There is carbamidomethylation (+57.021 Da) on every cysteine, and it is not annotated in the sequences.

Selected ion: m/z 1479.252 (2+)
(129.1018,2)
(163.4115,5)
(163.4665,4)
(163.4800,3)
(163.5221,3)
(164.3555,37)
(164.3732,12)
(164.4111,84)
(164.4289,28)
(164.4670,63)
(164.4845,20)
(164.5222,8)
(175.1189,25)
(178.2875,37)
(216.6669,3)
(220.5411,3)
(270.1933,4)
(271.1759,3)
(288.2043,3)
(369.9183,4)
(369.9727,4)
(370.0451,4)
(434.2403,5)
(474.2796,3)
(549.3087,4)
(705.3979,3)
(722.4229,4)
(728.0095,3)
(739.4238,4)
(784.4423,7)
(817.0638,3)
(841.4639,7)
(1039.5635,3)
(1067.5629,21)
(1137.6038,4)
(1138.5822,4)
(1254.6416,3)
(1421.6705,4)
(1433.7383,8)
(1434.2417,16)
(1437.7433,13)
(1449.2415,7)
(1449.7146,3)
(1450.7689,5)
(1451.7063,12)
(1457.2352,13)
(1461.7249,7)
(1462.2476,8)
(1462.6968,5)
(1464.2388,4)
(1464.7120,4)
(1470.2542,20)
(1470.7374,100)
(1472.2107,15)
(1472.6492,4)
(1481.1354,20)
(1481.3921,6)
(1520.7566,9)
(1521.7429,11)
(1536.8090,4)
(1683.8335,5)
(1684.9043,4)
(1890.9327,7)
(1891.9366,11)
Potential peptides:
1) RLGFGGPVGPEAGLEVFGTAYCSALYLR (fairly confident)
Modified residues: only the fixed ones
Molecular formula: C135H205N35O38S
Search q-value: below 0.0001
From protein: Glycerol-3-phosphate phosphatase (Pgp, Q8CHP8)
Protein positions: 83-110
Measured neutral mass: 2956.489 Da
Order taken from the database: R1-L2, G3-F4, G5-V8, P10-E11, G13-E15, F17-C22, S23-Y26
Ions assigned:
- 175.1189: y1
- 270.1933: b2
- 271.1759: y2-NH3
- 288.2043: y2
- 434.2403: y3-NH3
- 474.2796: b4
- 705.3979: y6-NH3
- 722.4229: y6
- 784.4423: b8
- 841.4639: b9
- 1039.5635: a11
- 1067.5629: b11
- 1138.5822: b12
- 1421.6705: y12
- 1437.7433: b15
- 1470.2542: precursor-H2O^2+
- 1470.7374: precursor-NH3^2+
- 1520.7566: y13
- 1536.8090: b16
- 1890.9327: y17
- 1891.9366: y17 13C

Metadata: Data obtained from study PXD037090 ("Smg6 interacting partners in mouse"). The sample analysed here came from Mus musculus. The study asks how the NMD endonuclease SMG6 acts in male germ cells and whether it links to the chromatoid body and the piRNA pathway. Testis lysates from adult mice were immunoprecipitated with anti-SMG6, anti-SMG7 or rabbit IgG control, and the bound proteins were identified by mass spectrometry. Conditions of this sample: material: chromatoid body from testis; genotype: control (Smg6 floxed, Ngn3-Cre negative); extract: DDX4 immunoprecipitation (chromatoid body isolation). Protease: trypsin. MS2 spectra: HCD, acquired on LTQ Orbitrap Elite.